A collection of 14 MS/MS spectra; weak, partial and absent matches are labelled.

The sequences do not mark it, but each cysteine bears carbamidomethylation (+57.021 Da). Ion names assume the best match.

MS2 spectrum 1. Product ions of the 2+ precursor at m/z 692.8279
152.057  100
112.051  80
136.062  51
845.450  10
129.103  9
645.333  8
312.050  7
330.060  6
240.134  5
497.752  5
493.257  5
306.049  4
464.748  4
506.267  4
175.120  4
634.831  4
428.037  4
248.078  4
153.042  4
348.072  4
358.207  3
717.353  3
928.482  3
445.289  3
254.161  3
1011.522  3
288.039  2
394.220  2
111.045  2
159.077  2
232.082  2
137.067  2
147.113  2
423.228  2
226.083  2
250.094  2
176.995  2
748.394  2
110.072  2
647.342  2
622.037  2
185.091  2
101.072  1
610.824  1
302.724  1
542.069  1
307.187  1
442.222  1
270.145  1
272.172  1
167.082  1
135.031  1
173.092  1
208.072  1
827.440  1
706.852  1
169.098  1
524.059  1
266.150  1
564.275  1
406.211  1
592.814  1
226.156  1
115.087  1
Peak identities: 129.103: y1-H2O, 147.113: y1, 159.077: b2, 240.134: b3-H2O, 423.228: y8^2, 445.289: y4, 464.748: y9-H3PO4^2, 647.342: y6, 748.394: y7, 827.440: y8-H2O, 845.450: y8, 928.482: y9-H3PO4
Interpretation: ASVTT(+79.97)PTSDAARK [85%]
Precursor mass error: +1.2 ppm
Bonds covered: 6 of 12
Precursor neutral mass: 1383.641 Da

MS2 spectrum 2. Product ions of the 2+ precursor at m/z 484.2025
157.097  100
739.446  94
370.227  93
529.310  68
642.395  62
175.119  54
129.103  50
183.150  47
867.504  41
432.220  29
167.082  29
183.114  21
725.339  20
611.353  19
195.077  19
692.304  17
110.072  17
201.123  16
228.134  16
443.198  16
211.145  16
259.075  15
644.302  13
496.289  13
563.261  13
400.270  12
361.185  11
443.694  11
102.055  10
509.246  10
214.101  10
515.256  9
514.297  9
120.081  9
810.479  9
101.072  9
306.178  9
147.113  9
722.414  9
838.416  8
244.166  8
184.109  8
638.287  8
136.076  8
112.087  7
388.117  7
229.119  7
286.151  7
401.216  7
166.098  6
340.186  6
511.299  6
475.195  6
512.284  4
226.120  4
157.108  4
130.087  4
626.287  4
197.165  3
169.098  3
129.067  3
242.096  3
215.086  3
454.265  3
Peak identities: 101.072: a1, 102.055: immonium E, 112.087: immonium R-NH3, 157.108: y1-H2O, 175.119: y1, 259.075: b2-NH3, 361.185: y3, 388.117: b3-NH3, 432.220: y4, 475.195: precursor-H2O^2, 563.261: y5, 692.304: y6
Interpretation: QM(+15.99)EMAADR [90%]
Precursor mass error: +0.6 ppm
Bonds covered: 5 of 7
Precursor neutral mass: 966.390 Da

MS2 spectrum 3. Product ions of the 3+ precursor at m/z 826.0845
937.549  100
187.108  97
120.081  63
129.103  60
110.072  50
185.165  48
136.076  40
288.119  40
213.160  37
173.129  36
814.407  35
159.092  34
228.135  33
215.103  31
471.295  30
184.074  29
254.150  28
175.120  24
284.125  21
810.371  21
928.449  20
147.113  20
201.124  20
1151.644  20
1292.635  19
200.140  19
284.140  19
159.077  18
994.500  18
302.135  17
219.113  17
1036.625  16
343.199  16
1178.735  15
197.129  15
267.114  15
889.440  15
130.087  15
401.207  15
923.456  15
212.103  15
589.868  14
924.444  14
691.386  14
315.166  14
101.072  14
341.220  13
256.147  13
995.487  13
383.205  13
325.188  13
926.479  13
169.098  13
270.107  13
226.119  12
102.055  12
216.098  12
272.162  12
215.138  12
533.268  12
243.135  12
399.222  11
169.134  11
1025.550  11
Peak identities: 101.072: immonium Q, 129.103: y1-H2O, 130.087: y1-NH3, 136.076: immonium Y, 147.113: y1, 159.077: b2, 159.092: immonium W, 254.150: b3-H2O, 272.162: b3, 315.166: y3-NH3, 325.188: b4-H2O, 343.199: b4, 533.268: y5, 810.371: y7, 923.456: y8, 994.500: y9
Interpretation: GTIAWQVANQSLNVAINYSNANK [90%]
Precursor mass error: -7.7 ppm
Bonds covered: 8 of 22
Precursor neutral mass: 2475.232 Da

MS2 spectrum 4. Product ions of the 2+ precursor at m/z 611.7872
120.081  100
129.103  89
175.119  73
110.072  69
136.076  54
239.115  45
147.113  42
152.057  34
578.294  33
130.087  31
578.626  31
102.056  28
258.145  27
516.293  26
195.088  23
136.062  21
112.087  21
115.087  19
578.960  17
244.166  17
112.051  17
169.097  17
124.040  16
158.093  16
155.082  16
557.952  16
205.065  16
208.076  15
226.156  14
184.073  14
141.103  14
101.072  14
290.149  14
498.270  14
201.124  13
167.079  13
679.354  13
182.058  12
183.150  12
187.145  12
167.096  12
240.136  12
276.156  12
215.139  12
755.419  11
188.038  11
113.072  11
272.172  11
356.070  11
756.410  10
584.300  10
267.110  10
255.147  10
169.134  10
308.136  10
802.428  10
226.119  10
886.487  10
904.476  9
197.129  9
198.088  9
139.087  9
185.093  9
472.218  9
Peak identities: 102.056: immonium E, 110.072: immonium H, 129.103: y1-H2O, 130.087: y1-NH3, 147.113: y1, 239.115: b2, 258.145: y2-H2O, 276.156: y2, 308.136: b3-H3PO4, 886.487: y8-H3PO4
Interpretation: THS(+79.97)SIDLLEK [75%]; or THSS(+79.97)IDLLEK [10%]
These differ only in where the modification sits.
Precursor neutral mass: 1221.560 Da

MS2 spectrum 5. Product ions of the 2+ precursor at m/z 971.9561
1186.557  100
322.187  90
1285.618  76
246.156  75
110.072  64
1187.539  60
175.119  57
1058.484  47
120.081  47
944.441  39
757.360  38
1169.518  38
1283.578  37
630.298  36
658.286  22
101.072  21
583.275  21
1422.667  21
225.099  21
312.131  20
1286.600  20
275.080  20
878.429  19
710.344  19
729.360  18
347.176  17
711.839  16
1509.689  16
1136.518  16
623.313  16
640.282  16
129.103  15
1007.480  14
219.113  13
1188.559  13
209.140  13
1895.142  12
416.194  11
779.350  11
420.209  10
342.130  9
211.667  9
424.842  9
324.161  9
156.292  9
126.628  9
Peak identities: 101.072: immonium Q, 110.072: immonium H, 120.081: immonium F, 175.119: y1, 219.113: b2, 225.099: internal SH, 246.156: y2, 312.131: internal SSH, 347.176: b3, 416.194: b4-H2O, 623.313: y5, 630.298: a6, 640.282: b6-H2O, 658.286: b6, 710.344: y6, 711.839: y12^2, 729.360: a7, 757.360: b7, 944.441: y8, 1058.484: y9, 1169.518: y10-NH3, 1186.557: y10, 1285.618: y11, 1422.667: y12, 1509.689: y13
Interpretation: FAQSSHVQNSFSTFEAR [99%]
Precursor mass error: +0.4 ppm
Bonds covered: 12 of 16
Precursor neutral mass: 1941.898 Da

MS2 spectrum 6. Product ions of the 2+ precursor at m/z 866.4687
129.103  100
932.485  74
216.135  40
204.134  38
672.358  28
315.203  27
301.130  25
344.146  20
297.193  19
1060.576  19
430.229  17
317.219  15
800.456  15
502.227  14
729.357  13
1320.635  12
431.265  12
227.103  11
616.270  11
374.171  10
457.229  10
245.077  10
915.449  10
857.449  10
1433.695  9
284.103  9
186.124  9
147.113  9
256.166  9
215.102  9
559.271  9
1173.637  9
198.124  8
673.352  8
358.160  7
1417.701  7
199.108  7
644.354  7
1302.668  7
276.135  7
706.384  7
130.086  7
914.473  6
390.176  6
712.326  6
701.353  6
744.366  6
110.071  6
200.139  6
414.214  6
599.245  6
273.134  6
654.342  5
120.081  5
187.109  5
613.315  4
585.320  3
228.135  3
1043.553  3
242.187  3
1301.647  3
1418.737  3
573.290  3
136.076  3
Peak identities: 120.081: immonium F, 129.103: y1-H2O, 130.086: y1-NH3, 147.113: y1, 186.124: y2-H2O, 187.109: y2-NH3, 198.124: b2-H2O, 199.108: b2-NH3, 200.139: internal NI-CO, 204.134: y2, 215.102: internal VD, 216.135: b2, 227.103: internal PE, 228.135: internal NI, 242.187: internal LK, 245.077: internal DE, 276.135: internal FQ, 297.193: b3-H2O, 315.203: b3, 317.219: y3, 344.146: internal VDE, 358.160: internal DEL, 374.171: internal PEF, 390.176: internal FQN, 430.229: b4, 431.265: y4, 457.229: internal VDEL, 502.227: internal PEFQ, 559.271: b5, 616.270: internal PEFQN, 654.342: b6-H2O, 672.358: b6, 706.384: y6, 729.357: internal PEFQNI, 800.456: b7, 857.449: precursor-H2O^2, 914.473: y8-H2O, 915.449: y8-NH3, 932.485: y8, 1043.553: y9-NH3, 1060.576: y9, 1173.637: b10
Interpretation: SKVDELKPEFQNIGK [99%]
Precursor mass error: +1.5 ppm
Bonds covered: 12 of 14
Precursor neutral mass: 1730.923 Da

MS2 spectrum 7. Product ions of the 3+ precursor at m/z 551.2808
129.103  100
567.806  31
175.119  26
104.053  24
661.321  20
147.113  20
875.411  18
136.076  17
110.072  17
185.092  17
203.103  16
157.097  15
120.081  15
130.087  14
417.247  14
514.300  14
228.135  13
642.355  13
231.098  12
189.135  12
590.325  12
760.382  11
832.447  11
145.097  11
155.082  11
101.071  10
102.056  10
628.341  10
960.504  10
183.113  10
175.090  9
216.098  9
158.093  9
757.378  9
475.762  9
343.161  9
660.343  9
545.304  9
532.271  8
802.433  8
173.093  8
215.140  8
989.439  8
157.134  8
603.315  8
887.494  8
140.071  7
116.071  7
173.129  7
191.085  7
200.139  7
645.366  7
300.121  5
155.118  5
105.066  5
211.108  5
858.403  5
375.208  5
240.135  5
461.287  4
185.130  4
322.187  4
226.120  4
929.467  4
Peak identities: 101.071: immonium Q, 102.056: immonium E, 120.081: immonium F, 158.093: y1-NH3, 175.119: y1, 203.103: a2, 231.098: b2, 461.287: y4, 590.325: y5, 832.447: y7, 960.504: y8
Interpretation: TEEGFKQELESAKR [90%]
Precursor mass error: -0.4 ppm
Bonds covered: 6 of 13
Precursor neutral mass: 1650.821 Da

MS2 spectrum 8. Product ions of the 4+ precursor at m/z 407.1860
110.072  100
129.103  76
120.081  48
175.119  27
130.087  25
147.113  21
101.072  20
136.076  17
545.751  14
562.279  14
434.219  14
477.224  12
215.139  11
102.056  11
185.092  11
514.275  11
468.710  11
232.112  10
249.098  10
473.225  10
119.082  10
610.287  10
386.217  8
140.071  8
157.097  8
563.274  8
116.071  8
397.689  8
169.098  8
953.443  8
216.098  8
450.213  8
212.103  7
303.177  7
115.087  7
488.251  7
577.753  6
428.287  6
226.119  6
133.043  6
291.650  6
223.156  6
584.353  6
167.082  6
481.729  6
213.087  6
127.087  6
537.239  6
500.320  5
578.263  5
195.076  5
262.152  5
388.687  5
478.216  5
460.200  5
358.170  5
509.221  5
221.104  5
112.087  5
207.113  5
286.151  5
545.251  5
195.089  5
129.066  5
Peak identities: 101.072: immonium Q, 102.056: immonium E, 110.072: immonium H, 112.087: immonium R-NH3, 175.119: y1, 215.139: a2, 286.151: y2-NH3, 303.177: y2, 434.219: y3, 477.224: y8-CH4SO^2, 509.221: y8^2, 545.251: y4-NH3, 545.751: y9-CH4SO^2, 562.279: y4, 577.753: y9^2, 953.443: y8-CH4SO
Interpretation: IETQHGM(+15.99)NHQMQR [95%]
Precursor mass error: -3.0 ppm
Bonds covered: 6 of 12
Precursor neutral mass: 1624.715 Da

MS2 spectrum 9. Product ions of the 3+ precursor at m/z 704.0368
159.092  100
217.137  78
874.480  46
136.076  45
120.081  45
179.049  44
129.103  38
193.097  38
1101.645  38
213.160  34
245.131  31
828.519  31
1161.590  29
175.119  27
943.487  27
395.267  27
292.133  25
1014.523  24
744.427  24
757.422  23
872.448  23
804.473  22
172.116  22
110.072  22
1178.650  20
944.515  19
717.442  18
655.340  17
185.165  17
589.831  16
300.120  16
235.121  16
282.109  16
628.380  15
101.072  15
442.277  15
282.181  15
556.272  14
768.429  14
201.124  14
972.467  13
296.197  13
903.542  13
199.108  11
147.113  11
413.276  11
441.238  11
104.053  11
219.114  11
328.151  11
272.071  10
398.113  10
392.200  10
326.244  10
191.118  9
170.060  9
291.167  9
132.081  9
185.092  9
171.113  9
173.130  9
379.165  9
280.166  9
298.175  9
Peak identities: 110.072: immonium H, 129.103: y1-H2O, 136.076: immonium Y, 147.113: y1, 159.092: immonium W, 193.097: a2, 280.166: internal SLP-H2O, 291.167: y3, 298.175: internal SLP, 589.831: y11^2, 744.427: y7, 1178.650: y11
Interpretation: GYWGANLGLPHSLPVKESGK [60%]; or QCGSFLSTQPTVSPFIGKR [10%]
Different peptides fit this precursor.
Precursor neutral mass: 2109.089 Da

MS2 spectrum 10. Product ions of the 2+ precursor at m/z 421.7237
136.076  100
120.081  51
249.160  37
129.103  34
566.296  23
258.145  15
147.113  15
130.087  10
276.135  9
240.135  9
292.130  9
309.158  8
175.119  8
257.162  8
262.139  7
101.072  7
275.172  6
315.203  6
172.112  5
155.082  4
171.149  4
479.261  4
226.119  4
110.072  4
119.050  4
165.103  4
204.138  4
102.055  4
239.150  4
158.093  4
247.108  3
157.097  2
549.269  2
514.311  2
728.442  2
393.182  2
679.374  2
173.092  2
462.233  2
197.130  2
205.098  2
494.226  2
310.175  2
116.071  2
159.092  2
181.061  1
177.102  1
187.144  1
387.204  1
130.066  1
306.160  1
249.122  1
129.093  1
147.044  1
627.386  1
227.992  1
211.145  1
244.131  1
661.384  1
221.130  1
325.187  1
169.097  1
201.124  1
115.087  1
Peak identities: 101.072: immonium Q, 120.081: immonium F, 129.103: y1-H2O, 130.087: y1-NH3, 136.076: immonium Y, 147.113: y1, 177.102: internal GF-CO, 201.124: internal IS, 205.098: internal GF, 240.135: y4^2, 249.160: a2, 257.162: y2-H2O, 258.145: y2-NH3, 275.172: y2, 276.135: internal FQ, 292.130: internal SGF, 462.233: y4-NH3, 479.261: y4, 549.269: y5-NH3, 566.296: y5, 679.374: y6
Interpretation: YISGFQK [95%]
Precursor mass error: -0.7 ppm
Bonds covered: 5 of 6
Precursor neutral mass: 841.433 Da

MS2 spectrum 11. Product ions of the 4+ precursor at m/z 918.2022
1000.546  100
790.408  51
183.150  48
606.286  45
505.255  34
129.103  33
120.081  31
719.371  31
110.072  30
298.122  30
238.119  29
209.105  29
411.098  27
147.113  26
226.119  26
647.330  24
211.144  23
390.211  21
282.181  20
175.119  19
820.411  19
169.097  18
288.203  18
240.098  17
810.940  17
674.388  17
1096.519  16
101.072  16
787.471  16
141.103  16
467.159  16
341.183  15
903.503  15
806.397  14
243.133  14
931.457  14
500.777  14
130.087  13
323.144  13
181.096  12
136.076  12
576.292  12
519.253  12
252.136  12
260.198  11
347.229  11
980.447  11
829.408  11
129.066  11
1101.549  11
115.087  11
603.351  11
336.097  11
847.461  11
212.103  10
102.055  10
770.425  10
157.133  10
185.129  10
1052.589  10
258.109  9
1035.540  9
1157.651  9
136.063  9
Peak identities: 101.072: immonium Q, 102.055: immonium E, 110.072: immonium H, 120.081: immonium F, 141.103: internal AP-CO, 157.133: internal AL-CO, 169.097: internal AP, 175.119: y1, 183.150: internal PL-CO, 185.129: internal AL, 209.105: b2, 211.144: internal PL, 226.119: internal PQ, 240.098: internal EQ-H2O, 243.133: internal LE, 258.109: internal EQ, 282.181: internal PIA, 323.144: b3, 341.183: internal PTAA, 390.211: y4, 500.777: y10^2, 505.255: b5-H3PO4, 519.253: y5, 606.286: y6, 719.371: y7, 790.408: y8, 820.411: b8-H3PO4, 931.457: b17-H3PO4^2, 980.447: b17^2, 1000.546: y10, 1101.549: b21-H3PO4^2
Interpretation: AHNLS(+79.97)PFAPQPSRVS(+79.97)PLPTAALEQPIALSETGGR [75%]; or AHNLS(+79.97)PFAPQPS(+79.97)RVSPLPTAALEQPIALSETGGR [15%]
These differ only in where the modification sits.
Precursor neutral mass: 3668.780 Da

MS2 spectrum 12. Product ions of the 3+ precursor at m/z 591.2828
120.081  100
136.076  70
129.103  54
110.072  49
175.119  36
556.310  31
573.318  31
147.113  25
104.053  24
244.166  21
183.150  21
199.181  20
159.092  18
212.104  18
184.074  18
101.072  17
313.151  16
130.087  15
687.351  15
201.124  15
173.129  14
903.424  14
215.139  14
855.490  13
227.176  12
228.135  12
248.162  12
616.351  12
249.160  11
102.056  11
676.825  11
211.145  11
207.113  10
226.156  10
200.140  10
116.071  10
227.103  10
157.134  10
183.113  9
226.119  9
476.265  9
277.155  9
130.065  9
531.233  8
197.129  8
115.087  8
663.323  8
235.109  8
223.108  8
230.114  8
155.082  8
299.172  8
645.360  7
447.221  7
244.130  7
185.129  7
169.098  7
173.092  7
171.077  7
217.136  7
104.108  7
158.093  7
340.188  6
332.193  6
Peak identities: 104.053: immonium M, 120.081: immonium F, 129.103: y1-H2O, 130.087: y1-NH3, 136.076: immonium Y, 147.113: y1, 207.113: a2, 226.156: y2-H2O, 235.109: b2, 244.166: y2, 313.151: internal PNT, 556.310: y5, 687.351: y6, 903.424: y8
Interpretation: FSYINMLTDMPNTPK [90%]
Precursor mass error: -3.1 ppm
Bonds covered: 6 of 14
Precursor neutral mass: 1770.827 Da

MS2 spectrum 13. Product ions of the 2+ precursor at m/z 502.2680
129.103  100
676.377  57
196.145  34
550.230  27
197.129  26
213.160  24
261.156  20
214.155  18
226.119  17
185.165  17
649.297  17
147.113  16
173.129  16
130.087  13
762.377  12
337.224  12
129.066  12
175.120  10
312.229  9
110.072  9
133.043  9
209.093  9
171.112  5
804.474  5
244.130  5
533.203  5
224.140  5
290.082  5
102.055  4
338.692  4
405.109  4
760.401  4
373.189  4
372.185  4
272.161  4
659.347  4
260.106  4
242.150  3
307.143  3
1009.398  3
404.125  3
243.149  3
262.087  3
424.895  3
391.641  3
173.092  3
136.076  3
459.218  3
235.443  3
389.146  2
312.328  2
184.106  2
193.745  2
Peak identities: 102.055: immonium E, 129.103: y1-H2O, 130.087: y1-NH3, 133.043: immonium C(cam), 147.113: y1, 214.155: a2, 224.140: b2-H2O, 242.150: b2, 244.130: y2-NH3, 261.156: y2, 337.224: b3-H2O, 372.185: y3-H2O, 373.189: internal LVC, 389.146: internal VCE, 404.125: internal CEN, 533.203: y4-NH3, 550.230: y4, 649.297: y5, 762.377: y6
Interpretation: QILVCENK [99%]
Precursor mass error: +4.6 ppm
Bonds covered: 5 of 7
Precursor neutral mass: 1002.521 Da

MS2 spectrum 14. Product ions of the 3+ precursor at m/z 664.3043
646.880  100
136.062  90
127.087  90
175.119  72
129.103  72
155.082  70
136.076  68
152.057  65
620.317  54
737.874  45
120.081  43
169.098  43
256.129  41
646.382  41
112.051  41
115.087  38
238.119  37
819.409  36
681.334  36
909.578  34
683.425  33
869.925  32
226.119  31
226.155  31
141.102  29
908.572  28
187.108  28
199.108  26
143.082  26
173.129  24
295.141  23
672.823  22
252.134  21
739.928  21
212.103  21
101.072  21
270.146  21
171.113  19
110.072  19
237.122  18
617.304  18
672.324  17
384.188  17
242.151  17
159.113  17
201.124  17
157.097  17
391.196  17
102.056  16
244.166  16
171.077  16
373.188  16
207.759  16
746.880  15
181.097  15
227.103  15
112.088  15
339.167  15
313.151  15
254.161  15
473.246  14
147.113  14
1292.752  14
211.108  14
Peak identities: 101.072: immonium Q, 112.088: immonium R-NH3, 120.081: immonium F, 127.087: a2, 136.076: immonium Y, 155.082: b2, 175.119: y1, 212.103: internal GGP, 238.119: b3-H2O, 256.129: b3, 473.246: y5, 617.304: y12-H3PO4^2, 620.317: y6, 681.334: y13-H3PO4^2, 737.874: y14-H3PO4^2, 819.409: y15-H3PO4^2, 869.925: y16-H3PO4^2
Interpretation: GPTYIQS(+79.97)VSRSDFGGPSR [50%]; or GPTYIQSVSRS(+79.97)DFGGPSR [25%]; or GPTYIQSVS(+79.97)RSDFGGPSR [15%]
These differ only in where the modification sits.
Precursor neutral mass: 1989.891 Da

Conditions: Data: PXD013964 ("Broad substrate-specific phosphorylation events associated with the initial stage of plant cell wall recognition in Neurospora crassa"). The sample derives from Neurospora crassa. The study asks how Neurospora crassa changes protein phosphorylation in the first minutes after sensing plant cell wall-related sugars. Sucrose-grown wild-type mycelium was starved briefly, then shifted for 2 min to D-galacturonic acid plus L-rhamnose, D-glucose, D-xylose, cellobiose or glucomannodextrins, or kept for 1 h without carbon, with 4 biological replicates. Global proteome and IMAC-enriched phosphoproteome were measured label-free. Protein digestion was performed with trypsin. Measurements were performed with Q Exactive as the instrument.